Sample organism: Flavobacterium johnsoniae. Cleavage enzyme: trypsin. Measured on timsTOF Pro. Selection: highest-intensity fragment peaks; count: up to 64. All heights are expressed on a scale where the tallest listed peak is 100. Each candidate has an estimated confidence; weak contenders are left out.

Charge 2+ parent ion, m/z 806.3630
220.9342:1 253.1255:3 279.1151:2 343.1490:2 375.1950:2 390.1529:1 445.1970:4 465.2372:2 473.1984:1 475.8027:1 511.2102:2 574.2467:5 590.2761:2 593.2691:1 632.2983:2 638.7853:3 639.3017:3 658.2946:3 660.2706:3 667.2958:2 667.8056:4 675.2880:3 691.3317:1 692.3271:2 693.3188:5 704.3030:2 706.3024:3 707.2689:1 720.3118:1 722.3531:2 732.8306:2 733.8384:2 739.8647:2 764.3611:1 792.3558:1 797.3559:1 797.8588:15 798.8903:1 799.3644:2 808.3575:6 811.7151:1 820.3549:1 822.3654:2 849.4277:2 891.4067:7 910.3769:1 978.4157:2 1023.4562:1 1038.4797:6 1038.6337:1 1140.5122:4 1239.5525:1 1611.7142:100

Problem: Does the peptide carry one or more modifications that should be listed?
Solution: No.

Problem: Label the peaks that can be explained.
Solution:
precursor 1611.7142
precursor-NH3^2 797.8588
y(8) 891.4067
y(9) 1038.4797
b(5) 574.2467
y(4)-NH3 445.1970
y(12)-H2O^2 658.2946
y(11)^2 638.7853
y(13)^2 732.8306
y(12)^2 667.2958
y(5) 590.2761
b(2) 279.1151
a(7) 764.3611
precursor-H2O^2 797.3559
y(6) 691.3317
b(7) 792.3558
y(7) 820.3549
b(4) 473.1984

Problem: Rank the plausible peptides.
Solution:
* FMGHTFAETQDEAK, very strong

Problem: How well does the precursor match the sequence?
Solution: By calculation the m/z is 806.3590, which means an error of +4.9 ppm.

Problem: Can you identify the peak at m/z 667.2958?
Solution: The peak at m/z 667.2958 belongs to y(12)^2, i.e. the last 12 residues (GHTFAETQDEAK), charge 2+.

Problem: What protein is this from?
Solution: Chaperone protein DnaK (dnaK, A5FGL1), residues 72 to 85.

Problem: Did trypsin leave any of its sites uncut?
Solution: The peptide contains none.